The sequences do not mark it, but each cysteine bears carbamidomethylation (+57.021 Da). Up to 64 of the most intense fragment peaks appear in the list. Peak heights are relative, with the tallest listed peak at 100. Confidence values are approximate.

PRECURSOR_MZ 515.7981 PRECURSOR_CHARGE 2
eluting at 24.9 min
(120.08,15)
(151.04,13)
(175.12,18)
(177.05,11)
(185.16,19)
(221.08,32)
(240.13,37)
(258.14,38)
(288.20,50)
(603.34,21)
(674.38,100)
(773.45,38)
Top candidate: GSLVASDILR [99%]
Modified residues: none
Molecular formula: C44H79N13O15
Mass error: -0.2 ppm
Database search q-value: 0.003
Interpreted peaks:
175.12  y1
288.20  y2
603.34  y5
674.38  y6
773.45  y7
258.14  b3
240.13  b3-18

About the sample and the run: Digestion: trypsin. The measurements were made on Orbitrap Astral.